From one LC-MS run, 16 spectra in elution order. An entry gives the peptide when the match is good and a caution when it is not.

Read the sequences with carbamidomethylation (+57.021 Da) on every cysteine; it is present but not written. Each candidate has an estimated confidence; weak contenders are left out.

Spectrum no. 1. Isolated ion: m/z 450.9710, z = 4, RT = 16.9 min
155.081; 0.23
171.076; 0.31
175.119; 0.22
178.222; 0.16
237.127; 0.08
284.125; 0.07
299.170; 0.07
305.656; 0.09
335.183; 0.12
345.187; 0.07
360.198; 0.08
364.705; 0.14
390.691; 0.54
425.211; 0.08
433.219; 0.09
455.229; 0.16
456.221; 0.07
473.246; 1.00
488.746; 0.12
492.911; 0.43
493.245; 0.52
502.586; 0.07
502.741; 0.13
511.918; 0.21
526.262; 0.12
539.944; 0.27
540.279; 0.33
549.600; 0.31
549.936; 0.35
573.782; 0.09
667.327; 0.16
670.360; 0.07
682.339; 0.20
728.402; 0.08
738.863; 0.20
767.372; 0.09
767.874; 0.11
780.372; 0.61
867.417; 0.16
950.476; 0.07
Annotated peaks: 175.12 is y1 +R, 360.20 is y3 +GQ, 473.25 is y4 +P(ox), 237.13 is y4 2+, 305.66 is y5 2+ +H, 667.33 is y6 +G, 780.37 is y7 +P(ox), 390.69 is y7 2+, 950.48 is y9 +GL, 682.34 is y13 2+, 455.23 is y13 3+, 738.86 is y14 2+ +P(ox), 492.91 is y14 3+, 767.37 is y15 2+ +G, 511.92 is y15 3+, 549.60 is y16 3+ +P(ox), 155.08 is b2 +GP, 456.22 is y4-NH3, 502.74 is b11-NH3 2+, 171.08 is internal P(ox)G, 284.13 is internal P(ox)GP(ox), 299.17 is internal P(ox)GK, 493.25 is y14 3+ isotope, 549.94 is y16 3+ isotope, 767.87 is y15 2+ isotope
Potential peptides:
  GPP(ox)GP(ox)P(ox)GKDGLP(ox)GHP(ox)GQR (prob. 0.65)
  other (prob. 0.35)
Precursor neutral mass: 1799.855 Da

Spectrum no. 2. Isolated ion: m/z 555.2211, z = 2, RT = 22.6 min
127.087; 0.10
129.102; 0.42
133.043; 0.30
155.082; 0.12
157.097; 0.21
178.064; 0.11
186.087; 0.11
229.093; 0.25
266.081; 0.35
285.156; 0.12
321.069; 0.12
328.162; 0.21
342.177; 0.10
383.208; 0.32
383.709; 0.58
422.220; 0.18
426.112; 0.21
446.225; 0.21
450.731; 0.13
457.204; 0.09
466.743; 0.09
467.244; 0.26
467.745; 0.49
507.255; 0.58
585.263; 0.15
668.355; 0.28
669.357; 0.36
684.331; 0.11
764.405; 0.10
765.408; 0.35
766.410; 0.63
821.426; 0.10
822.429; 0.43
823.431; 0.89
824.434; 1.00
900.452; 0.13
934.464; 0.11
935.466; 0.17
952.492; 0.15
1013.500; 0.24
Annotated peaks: 266.08 is y2 +CS, 426.11 is y3 +C, 229.09 is b2 +NN, 328.16 is b3 +V, 457.20 is b4 +E, 585.26 is b5 +Q, 684.33 is b6 +V, 133.04 is immonium C(cam)
Potential peptides:
  NNVEQVCCS (prob. 0.90)
Elemental formula: C41H68N14O18S2; Organism: Homo sapiens; Precursor neutral mass: 1108.428 Da

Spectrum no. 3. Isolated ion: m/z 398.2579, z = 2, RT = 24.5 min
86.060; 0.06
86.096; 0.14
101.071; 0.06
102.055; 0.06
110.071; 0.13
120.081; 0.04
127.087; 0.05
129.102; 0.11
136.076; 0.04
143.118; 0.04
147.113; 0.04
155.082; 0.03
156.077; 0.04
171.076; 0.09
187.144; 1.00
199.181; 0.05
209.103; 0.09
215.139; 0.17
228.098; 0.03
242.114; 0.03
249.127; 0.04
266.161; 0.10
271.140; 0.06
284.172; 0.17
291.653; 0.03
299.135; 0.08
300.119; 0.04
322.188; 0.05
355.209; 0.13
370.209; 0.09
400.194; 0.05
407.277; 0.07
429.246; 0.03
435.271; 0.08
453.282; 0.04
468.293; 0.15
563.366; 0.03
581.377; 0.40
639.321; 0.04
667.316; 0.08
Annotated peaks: 147.11 is y1 +K, 284.17 is y2 +H, 355.21 is y3 +A, 468.29 is y4 +L, 581.38 is y5 +I, 215.14 is b2 +TI, 129.10 is y1-H2O, 266.16 is y2-H2O, 187.14 is a2, 209.10 is internal AH, 322.19 is internal LAH, 435.27 is internal ILAH, 86.10 is immonium L/I, 110.07 is immonium H
Potential peptides:
  TIILAHK (prob. 0.99)
Elemental formula: C37H66N10O9; Precursor neutral mass: 794.501 Da

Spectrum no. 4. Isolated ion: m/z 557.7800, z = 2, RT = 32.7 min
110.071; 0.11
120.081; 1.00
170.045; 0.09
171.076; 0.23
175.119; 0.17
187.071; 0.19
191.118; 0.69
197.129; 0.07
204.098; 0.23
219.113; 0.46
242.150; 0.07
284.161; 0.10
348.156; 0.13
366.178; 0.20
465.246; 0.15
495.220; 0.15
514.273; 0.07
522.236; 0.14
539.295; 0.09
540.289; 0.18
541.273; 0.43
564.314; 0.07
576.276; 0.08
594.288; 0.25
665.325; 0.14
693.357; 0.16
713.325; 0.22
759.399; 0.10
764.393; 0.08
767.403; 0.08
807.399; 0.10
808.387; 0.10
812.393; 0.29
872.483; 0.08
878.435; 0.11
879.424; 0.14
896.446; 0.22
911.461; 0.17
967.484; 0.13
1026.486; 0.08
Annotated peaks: 204.10 is y2 +NA, 539.30 is y5 +HVV, 767.40 is y7 +VE, 896.45 is y8 +E, 967.48 is y9 +A, 219.11 is b2 +FA, 348.16 is b3 +E, 713.33 is b6 +VEH, 812.39 is b7 +V, 911.46 is b8 +V, 187.07 is y2-NH3, 878.44 is y8-H2O, 879.42 is y8-NH3, 191.12 is a2, 366.18 is internal VEH, 465.25 is internal VEHV, 495.22 is internal EVEH, 110.07 is immonium H, 120.08 is immonium F
Potential peptides:
  FAEVEHVVNA (prob. 0.99)
Elemental formula: C50H75N13O16; Organism: Homo sapiens; Precursor neutral mass: 1113.545 Da

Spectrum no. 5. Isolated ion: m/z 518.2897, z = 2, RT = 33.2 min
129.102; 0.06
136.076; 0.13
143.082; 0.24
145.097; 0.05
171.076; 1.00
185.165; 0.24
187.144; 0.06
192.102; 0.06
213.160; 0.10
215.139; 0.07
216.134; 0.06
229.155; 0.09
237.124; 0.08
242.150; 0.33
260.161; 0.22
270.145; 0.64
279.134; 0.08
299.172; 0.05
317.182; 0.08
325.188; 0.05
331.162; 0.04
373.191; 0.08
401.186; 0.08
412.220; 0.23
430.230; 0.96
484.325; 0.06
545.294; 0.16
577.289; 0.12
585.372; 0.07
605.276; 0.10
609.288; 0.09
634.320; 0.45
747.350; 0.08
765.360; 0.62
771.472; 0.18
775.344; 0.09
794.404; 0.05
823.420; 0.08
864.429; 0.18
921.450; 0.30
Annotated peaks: 279.13 is y2 +PY, 609.29 is y5 +SKD, 823.42 is y7 +TI, 213.16 is b2 +LV, 185.17 is a2, 136.08 is immonium Y
Potential peptides:
  LVTISKDPY (prob. 0.35)
  other (prob. 0.65)
Precursor neutral mass: 1034.565 Da

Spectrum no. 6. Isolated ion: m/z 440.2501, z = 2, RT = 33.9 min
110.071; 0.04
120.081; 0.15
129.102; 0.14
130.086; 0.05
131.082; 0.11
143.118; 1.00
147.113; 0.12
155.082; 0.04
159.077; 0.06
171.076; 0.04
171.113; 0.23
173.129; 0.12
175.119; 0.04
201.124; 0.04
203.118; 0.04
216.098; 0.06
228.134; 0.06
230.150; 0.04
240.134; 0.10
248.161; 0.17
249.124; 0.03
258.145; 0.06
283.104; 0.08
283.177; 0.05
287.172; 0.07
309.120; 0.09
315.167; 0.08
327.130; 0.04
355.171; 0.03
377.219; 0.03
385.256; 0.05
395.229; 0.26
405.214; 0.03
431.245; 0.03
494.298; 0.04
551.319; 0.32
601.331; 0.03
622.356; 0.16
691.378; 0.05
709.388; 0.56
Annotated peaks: 147.11 is y1 +K, 248.16 is y2 +T, 395.23 is y3 +F, 494.30 is y4 +V, 551.32 is y5 +G, 622.36 is y6 +A, 709.39 is y7 +S, 171.11 is b2 +GL, 258.15 is b3 +S, 129.10 is y1-H2O, 130.09 is y1-NH3, 377.22 is y3-H2O, 691.38 is y7-H2O, 240.13 is b3-H2O, 143.12 is a2, 230.15 is a3, 431.25 is precursor-H2O 2+, 131.08 is internal SA-CO, 159.08 is internal SA, 173.13 is internal LS-CO, 201.12 is internal LS, 216.10 is internal SAG, 228.13 is internal AGV, 249.12 is internal FT, 315.17 is internal SAGV, 405.21 is internal GVFT, 120.08 is immonium F
Potential peptides:
  GLSAGVFTK (prob. 0.99)
Elemental formula: C40H66N10O12; Organism: Homo sapiens; Precursor neutral mass: 878.486 Da

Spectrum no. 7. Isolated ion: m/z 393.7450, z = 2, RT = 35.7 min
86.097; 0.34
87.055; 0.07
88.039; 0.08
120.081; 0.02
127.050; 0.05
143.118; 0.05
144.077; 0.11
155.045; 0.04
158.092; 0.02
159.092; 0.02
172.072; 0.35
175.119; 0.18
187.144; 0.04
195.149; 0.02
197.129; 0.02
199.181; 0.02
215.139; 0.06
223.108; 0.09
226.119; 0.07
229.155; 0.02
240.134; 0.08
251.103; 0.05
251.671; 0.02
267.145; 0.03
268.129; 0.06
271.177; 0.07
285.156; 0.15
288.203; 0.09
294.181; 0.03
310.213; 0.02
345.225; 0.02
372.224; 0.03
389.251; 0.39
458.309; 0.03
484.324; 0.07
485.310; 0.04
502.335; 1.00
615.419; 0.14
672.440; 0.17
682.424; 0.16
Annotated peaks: 175.12 is y1 +R, 288.20 is y2 +I, 389.25 is y3 +T, 502.34 is y4 +L, 251.67 is y4 2+, 615.42 is y5 +I, 672.44 is y6 +G, 172.07 is b2 +NG, 285.16 is b3 +I, 158.09 is y1-NH3, 271.18 is y2-NH3, 372.22 is y3-NH3, 484.32 is y4-H2O, 485.31 is y4-NH3, 155.05 is b2-NH3, 267.15 is b3-H2O, 268.13 is b3-NH3, 87.06 is a1, 144.08 is a2, 187.14 is internal LT-CO, 197.13 is internal LT-H2O, 215.14 is internal LT, 86.10 is immonium L/I
Potential peptides:
  NGILTIR (prob. 0.99)
Elemental formula: C34H63N11O10; Organism: Homo sapiens; Precursor neutral mass: 785.475 Da

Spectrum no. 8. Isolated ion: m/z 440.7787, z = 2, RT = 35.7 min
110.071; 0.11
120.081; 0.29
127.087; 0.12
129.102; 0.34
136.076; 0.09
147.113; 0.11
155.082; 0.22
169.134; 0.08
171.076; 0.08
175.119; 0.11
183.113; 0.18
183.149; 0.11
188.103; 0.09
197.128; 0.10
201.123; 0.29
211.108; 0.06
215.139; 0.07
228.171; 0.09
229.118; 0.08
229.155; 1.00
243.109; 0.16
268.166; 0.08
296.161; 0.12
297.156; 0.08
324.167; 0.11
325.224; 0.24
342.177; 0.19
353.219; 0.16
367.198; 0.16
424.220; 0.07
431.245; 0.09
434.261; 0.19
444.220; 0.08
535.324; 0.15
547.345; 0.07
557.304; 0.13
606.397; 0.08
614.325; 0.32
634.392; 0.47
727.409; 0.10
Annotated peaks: 229.16 is y2 +PI, 229.12 is b2 +EV, 211.11 is b2-H2O, 535.32 is b5-H2O, 268.17 is b5-H2O 2+, 634.39 is b6-H2O, 201.12 is a2, 325.22 is internal VKP
Potential peptides:
  EVVKPVPI (prob. 0.30)
  other (prob. 0.70)
Precursor neutral mass: 879.543 Da

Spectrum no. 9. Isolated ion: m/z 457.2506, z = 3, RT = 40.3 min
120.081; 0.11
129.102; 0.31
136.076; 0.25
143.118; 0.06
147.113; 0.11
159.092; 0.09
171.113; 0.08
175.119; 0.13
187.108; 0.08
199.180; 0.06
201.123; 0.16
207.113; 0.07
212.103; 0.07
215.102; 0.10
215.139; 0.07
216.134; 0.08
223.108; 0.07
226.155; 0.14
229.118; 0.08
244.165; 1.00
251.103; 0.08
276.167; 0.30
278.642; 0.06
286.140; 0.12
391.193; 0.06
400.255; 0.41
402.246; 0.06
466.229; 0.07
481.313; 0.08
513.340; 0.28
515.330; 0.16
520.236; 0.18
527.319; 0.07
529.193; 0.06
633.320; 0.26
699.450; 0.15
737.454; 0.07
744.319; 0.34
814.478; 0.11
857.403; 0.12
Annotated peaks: 147.11 is y1 +K, 244.17 is y2 +P, 400.26 is y4 +GV, 513.34 is y5 +L, 216.13 is b2 +SK, 466.23 is b4 +SY, 744.32 is b6 +YD, 857.40 is b7 +I, 129.10 is y1-H2O, 226.16 is y2-H2O, 286.14 is b3-NH3, 143.12 is internal LG-CO, 171.11 is internal LG, 201.12 is internal DI-CO, 223.11 is internal SY-CO, 229.12 is internal DI, 251.10 is internal SY, 529.19 is internal SYYD, 136.08 is immonium Y
Potential peptides:
  SKSYYDILGVPK (prob. 0.99)
Elemental formula: C64H100N14O19; Organism: Homo sapiens; Precursor neutral mass: 1368.730 Da

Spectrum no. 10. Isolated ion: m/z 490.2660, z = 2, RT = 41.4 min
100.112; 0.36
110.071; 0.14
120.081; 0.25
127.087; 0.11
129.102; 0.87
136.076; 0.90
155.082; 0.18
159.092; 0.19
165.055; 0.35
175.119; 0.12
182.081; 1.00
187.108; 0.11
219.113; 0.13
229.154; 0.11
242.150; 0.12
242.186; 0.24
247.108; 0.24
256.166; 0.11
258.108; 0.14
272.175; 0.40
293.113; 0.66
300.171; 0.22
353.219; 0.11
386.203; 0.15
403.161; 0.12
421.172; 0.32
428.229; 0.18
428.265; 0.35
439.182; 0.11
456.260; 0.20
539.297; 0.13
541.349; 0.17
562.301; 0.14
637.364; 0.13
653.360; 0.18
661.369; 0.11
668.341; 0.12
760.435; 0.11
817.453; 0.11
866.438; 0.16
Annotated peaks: 182.08 is y1 +Y, 439.18 is y3 +QE, 866.44 is y6 +KWI, 242.19 is b2 +LK, 428.27 is b3 +W, 541.35 is b4 +I, 293.11 is y2-H2O, 421.17 is y3-H2O, 242.15 is internal IQ, 258.11 is internal QE, 272.18 is internal WI-CO, 300.17 is internal WI, 428.23 is internal WIQ, 136.08 is immonium Y, 159.09 is immonium W
Potential peptides:
  LKWIQEY (prob. 0.95)
Elemental formula: C48H70N10O12; Organism: Homo sapiens; Precursor neutral mass: 978.517 Da

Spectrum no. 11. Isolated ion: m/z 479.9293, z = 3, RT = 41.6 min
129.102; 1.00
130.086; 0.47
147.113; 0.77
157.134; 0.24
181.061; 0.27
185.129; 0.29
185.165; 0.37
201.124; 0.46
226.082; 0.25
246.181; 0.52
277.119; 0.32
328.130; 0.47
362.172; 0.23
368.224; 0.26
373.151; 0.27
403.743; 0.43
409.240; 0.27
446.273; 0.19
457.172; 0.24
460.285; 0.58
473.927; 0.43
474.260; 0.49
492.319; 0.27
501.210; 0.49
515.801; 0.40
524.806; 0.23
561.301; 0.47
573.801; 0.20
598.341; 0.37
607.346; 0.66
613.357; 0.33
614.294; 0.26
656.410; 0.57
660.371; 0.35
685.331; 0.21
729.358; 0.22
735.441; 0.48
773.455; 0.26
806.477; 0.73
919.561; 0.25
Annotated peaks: 147.11 is y1 +K, 246.18 is y2 +V, 492.32 is y4 +FV, 607.35 is y5 +D, 735.44 is y6 +K, 368.22 is y6 2+, 806.48 is y7 +A, 403.74 is y7 2+, 919.56 is y8 +I, 460.29 is y8 2+, 524.81 is y9 2+ +E, 598.34 is y10 2+ +F, 129.10 is y1-H2O, 130.09 is y1-NH3, 515.80 is y9-H2O 2+, 226.08 is b2-NH3, 373.15 is b3-NH3, 501.21 is b4-H2O, 614.29 is b5-H2O, 685.33 is b6-H2O, 473.93 is precursor-H2O 3+, 157.13 is internal IA-CO, 185.13 is internal IA, 277.12 is internal FE, 362.17 is internal DFV, 474.26 is precursor-H2O 3+ isotope
Potential peptides:
  QNFEIAKDFVVK (prob. 0.99)
Elemental formula: C67H104N16O19; Organism: Homo sapiens; Precursor neutral mass: 1436.766 Da

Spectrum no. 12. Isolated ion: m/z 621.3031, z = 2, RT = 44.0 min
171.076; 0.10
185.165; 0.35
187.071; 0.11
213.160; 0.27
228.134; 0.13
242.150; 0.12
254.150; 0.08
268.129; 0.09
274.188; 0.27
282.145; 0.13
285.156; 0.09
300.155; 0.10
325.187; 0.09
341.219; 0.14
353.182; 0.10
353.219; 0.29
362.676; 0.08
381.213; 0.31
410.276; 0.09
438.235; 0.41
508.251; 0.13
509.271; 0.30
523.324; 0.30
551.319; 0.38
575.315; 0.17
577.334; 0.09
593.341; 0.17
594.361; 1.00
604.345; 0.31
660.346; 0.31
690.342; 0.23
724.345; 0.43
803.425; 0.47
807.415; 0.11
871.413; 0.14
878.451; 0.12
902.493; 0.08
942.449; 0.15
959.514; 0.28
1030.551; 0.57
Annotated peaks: 724.35 is y6, 362.68 is y6 2+, 871.41 is y7 +F, 942.45 is y8 +A, 187.07 is b2 +EG, 300.16 is b3 +I, 660.35 is y6-CH4SO, 807.42 is y7-CH4SO, 878.45 is y8-CH4SO, 282.15 is b3-H2O, 353.18 is b4-H2O
Potential peptides:
  EGIAFPTM(ox)GFR (prob. 0.70)
  EGIAFP(ox)TMGFR (prob. 0.20)
  other (prob. 0.10)
Organism: Homo sapiens; Precursor neutral mass: 1240.592 Da

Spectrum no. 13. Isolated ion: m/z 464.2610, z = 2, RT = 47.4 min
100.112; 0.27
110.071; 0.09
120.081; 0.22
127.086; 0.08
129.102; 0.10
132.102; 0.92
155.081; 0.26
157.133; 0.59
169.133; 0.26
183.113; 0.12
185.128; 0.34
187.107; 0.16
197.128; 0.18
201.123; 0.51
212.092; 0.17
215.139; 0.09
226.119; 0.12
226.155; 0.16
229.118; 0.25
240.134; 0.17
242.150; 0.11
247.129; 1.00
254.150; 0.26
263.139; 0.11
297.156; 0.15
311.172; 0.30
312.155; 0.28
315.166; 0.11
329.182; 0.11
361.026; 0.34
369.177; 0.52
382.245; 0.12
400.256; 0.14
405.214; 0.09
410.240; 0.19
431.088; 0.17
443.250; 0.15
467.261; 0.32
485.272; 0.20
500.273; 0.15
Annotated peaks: 132.10 is y1 +L, 247.13 is y2 +D, 443.25 is y4 +PV, 500.27 is y5 +G, 185.13 is b2 +AL, 242.15 is b3 +G, 329.18 is b4 +S, 485.27 is b6 +VG, 229.12 is y2-H2O, 311.17 is b4-H2O, 410.24 is b5-H2O, 467.26 is b6-H2O, 157.13 is a2, 127.09 is internal GP-CO, 155.08 is internal GP, 169.13 is internal PV-CO, 187.11 is internal SV, 197.13 is internal PV, 254.15 is internal VGP, 312.16 is internal PVD, 369.18 is internal GPVD
Potential peptides:
  ALGSVGPVDL (prob. 0.99)
Elemental formula: C41H70N10O14; Organism: Homo sapiens; Precursor neutral mass: 926.507 Da

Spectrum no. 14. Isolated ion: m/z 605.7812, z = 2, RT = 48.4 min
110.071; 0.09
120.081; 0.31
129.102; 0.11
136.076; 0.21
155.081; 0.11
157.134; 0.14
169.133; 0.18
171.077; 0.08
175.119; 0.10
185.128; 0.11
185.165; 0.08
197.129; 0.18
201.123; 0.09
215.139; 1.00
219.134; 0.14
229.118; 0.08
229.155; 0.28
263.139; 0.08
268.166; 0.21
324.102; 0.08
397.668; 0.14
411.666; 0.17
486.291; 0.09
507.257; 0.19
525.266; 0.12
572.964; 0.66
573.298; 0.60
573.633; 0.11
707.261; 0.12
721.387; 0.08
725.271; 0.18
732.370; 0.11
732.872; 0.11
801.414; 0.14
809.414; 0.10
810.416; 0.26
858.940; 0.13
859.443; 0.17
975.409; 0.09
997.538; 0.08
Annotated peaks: 219.13 is y2 +IS, 486.29 is y5 +PVA, 324.10 is b2 +YC, 725.27 is b5 +NTW, 201.12 is y2-H2O, 707.26 is b5-H2O, 975.41 is b8-NH3, 136.08 is immonium Y
Potential peptides:
  YCNTWPVAIS (prob. 0.75)
  other (prob. 0.25)
Precursor neutral mass: 1209.548 Da

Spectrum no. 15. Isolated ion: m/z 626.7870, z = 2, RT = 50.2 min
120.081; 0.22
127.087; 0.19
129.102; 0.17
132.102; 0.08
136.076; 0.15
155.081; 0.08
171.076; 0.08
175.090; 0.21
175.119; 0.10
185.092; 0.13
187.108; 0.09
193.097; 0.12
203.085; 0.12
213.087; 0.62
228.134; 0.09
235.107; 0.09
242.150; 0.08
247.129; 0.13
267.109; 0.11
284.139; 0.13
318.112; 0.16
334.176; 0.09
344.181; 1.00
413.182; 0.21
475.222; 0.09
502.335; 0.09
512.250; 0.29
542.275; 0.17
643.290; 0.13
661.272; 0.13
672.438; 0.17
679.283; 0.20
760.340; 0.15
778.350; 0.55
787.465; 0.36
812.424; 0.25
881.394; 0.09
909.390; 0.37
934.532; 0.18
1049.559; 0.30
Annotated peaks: 132.10 is y1 +L, 247.13 is y2 +D, 344.18 is y3 +P, 475.22 is y4 +M, 267.11 is b2 +EH, 679.28 is b5 +PWE, 778.35 is b6 +V, 909.39 is b7 +M, 661.27 is b5-H2O, 760.34 is b6-H2O, 881.39 is a7, 413.18 is internal PWE, 512.25 is internal PWEV, 643.29 is internal PWEVM
Potential peptides:
  EHPWEVMPDL (prob. 0.99)
Elemental formula: C57H81N13O17S; Precursor neutral mass: 1251.559 Da

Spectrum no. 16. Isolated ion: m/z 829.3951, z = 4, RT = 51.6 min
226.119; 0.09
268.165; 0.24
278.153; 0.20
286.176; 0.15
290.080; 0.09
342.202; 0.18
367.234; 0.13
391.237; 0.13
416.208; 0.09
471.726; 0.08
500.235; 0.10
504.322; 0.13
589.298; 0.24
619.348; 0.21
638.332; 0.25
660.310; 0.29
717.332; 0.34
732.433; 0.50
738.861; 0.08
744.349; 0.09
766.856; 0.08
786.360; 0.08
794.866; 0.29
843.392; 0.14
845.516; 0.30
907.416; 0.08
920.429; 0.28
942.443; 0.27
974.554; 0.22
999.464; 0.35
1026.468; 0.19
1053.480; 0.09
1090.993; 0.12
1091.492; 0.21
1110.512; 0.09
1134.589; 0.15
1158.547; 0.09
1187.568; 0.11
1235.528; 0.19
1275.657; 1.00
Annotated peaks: 278.15 is y2 +MK, 391.24 is y3 +I, 504.32 is y4 +I, 619.35 is y5 +D, 732.43 is y6 +L, 845.52 is y7 +I, 974.55 is y8 +E, 1134.59 is y9 +C, 1158.55 is y21 2+, 660.31 is b6, 717.33 is b7 +G, 942.44 is b9 +PQ, 471.73 is b9 2+, 999.46 is b10 +G, 500.24 is b10 2+, 794.87 is b16 2+, 843.39 is b17 2+ +P, 920.43 is b19 2+ +PG, 1026.47 is b21 2+ +PD, 1090.99 is b22 2+ +E, 1235.53 is b24 2+ +CE, 416.21 is b4-H2O, 786.36 is b16-NH3 2+, 226.12 is internal PQ, 290.08 is internal EC, 342.20 is internal ILD, 1091.49 is b22 2+ isotope
Potential peptides:
  GYRGPEGPQGPP(ox)GHQGPPGPDECEILDIIMK (prob. 0.65)
  other (prob. 0.35)
Precursor neutral mass: 3313.551 Da

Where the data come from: Sample organism: Homo sapiens. The study characterizes the extracellular matrix of primary liver cancers (hepatocellular carcinoma and cholangiocarcinoma) by decellularizing tumor and adjacent liver tissue and profiling the matrix proteome, alongside mechanical testing. Tumor and adjacent non-tumor matrix scaffolds from patients were analyzed by label-free proteomics, some with repeat injections. Digestion enzyme: trypsin. MS instrument: Orbitrap Fusion Lumos | fragmentation: HCD.